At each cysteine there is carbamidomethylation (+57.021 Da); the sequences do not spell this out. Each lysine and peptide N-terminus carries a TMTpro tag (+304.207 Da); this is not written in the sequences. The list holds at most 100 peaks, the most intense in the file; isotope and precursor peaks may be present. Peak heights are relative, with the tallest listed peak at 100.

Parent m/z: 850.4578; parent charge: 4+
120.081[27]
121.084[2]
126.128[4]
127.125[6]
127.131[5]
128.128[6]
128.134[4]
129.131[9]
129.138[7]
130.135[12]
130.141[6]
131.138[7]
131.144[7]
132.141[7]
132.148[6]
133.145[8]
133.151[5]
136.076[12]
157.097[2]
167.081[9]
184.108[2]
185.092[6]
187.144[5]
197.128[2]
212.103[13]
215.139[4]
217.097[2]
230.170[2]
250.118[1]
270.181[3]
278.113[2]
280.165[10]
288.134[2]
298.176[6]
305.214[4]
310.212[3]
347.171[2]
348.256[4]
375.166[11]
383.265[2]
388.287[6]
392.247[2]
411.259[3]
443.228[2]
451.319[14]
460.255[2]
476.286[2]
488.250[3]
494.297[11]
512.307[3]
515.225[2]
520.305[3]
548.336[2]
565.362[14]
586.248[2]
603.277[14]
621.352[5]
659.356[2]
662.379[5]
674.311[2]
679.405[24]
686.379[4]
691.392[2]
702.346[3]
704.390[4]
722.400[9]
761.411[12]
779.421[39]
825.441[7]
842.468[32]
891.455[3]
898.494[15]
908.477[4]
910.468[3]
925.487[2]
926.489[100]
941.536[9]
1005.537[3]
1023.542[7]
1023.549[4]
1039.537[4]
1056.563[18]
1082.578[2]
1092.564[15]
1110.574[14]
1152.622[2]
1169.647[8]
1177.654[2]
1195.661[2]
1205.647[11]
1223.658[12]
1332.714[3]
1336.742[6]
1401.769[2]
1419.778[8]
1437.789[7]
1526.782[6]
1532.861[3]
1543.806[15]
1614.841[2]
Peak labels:
| m/z | ion |
|---|---|
| 451.319 | y1 |
| 565.362 | y2 |
| 679.405 | y3 |
| 842.468 | y4 |
| 941.536 | y5 |
| 1056.563 | y6 |
| 1169.647 | y7 |
| 1332.714 | y8 |
| 1543.806 | y10 |
| 1614.841 | y11 |
| 392.247 | b1 |
| 520.305 | b2 |
| 621.352 | b3 |
| 722.400 | b4 |
| 779.421 | b5 |
| 926.489 | b6 |
| 1023.542 | b7 |
| 1110.574 | b8 |
| 1223.658 | b9 |
| 1336.742 | b10 |
| 1437.789 | b11 |
| 548.336 | y2-NH3 |
| 662.379 | y3-NH3 |
| 825.441 | y4-NH3 |
| 1039.537 | y6-NH3 |
| 1152.622 | y7-NH3 |
| 1526.782 | y10-NH3 |
| 704.390 | b4-H2O |
| 761.411 | b5-H2O |
| 908.477 | b6-H2O |
| 1005.537 | b7-H2O |
| 1092.564 | b8-H2O |
| 1205.647 | b9-H2O |
| 1419.778 | b11-H2O |
| 1532.861 | b12-H2O |
| 898.494 | a6 |
| 1082.578 | a8 |
| 1195.661 | a9 |
| 157.097 | int. PS-CO |
| 167.081 | int. PS-H2O |
| 184.108 | int. PN-CO |
| 185.092 | int. PS |
| 187.144 | int. IT-CO |
| 197.128 | int. IT-H2O |
| 212.103 | int. PN |
| 215.139 | int. IT |
| 250.118 | int. NY-CO |
| 278.113 | int. NY |
| 280.165 | int. PSL-H2O |
| 298.176 | int. PSL |
| 375.166 | int. PNY |
| 411.259 | int. PSLI |
| 488.250 | int. PNYL |
| 512.307 | int. PSLIT |
| 603.277 | int. PNYLD |
| 702.346 | int. PNYLDV |
| 120.081 | immonium F |
| 136.076 | immonium Y |
| 305.214 | intact tag |
| 126.128 | tag reporter |
| 127.125 | tag reporter |
| 127.131 | tag reporter |
| 128.128 | tag reporter |
| 128.134 | tag reporter |
| 129.131 | tag reporter |
| 129.138 | tag reporter |
| 130.135 | tag reporter |
| 130.141 | tag reporter |
| 131.138 | tag reporter |
| 131.144 | tag reporter |
| 132.141 | tag reporter |
| 132.148 | tag reporter |
| 133.145 | tag reporter |
| 133.151 | tag reporter |
| 121.084 | immonium F M+1 |
Ranking:
* SQTTGFPSLITIFSAPNYLDVYNNK, confident
PTMs: only the fixed ones
Precursor mass error: -1.0 ppm
Matched intensity: 91%
Bond coverage: 21 of 24
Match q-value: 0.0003
Neutral mass: 3397.802 Da

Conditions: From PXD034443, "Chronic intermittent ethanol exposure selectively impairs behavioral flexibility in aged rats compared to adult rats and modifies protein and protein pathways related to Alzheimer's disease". Taxon: Rattus norvegicus. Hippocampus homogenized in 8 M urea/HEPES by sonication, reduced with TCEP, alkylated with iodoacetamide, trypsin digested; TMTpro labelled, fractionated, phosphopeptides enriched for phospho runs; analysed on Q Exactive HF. Sample details: material: hippocampus; time: aged (70 weeks old at start); extract: phosphopeptide enrichment; tmt mix: ethanol gavage and water gavage rats; fraction: 5. Proteins were subjected to digestion with trypsin. Measurements were performed with Q Exactive HF as the instrument.